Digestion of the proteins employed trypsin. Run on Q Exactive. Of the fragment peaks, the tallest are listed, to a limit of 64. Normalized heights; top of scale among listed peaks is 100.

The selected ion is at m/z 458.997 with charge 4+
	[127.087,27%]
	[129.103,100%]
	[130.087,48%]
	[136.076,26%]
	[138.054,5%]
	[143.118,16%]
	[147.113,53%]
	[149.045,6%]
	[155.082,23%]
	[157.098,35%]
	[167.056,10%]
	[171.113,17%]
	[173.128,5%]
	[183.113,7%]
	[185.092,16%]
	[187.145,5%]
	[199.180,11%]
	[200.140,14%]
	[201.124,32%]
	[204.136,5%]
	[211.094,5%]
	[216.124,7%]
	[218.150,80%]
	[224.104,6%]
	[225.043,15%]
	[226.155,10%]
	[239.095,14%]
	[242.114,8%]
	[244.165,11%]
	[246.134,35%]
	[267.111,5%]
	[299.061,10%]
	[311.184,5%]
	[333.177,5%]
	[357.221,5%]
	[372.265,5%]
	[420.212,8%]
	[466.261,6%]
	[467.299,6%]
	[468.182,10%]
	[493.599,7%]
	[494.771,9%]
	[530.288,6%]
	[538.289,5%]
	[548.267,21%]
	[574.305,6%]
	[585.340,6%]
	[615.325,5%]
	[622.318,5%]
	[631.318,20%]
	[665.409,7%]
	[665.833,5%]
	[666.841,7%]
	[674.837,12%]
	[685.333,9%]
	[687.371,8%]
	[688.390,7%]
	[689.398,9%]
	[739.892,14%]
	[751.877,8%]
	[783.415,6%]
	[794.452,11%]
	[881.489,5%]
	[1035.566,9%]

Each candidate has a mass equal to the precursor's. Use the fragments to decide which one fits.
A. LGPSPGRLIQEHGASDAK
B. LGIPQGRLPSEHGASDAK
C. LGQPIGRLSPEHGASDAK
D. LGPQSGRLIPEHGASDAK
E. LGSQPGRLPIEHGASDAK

A, i.e. LGPSPGRLIQEHGASDAK. The number of matched b and y ions is 10 for A, 7 for B, 7 for C, 8 for D and 7 for E.

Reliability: confident, 99%
Interpreted peaks: y1-H2O+ = 129.103; y2+ = 218.150; y1+ = 147.113; y1-NH3+ = 130.087; y2-NH3+ = 201.124; y6+ = 548.267; b2+ = 171.113; a2+ = 143.118; y14++ = 739.892; y2-H2O+ = 200.140; y7+ = 685.333; y4+ = 420.212; internal GPS = 242.114; y14+++ = 493.599; internal PGRLIQ = 665.409; internal GPS-H2O = 224.104; y15++ = 783.415; internal PGR = 311.184; y3+ = 333.177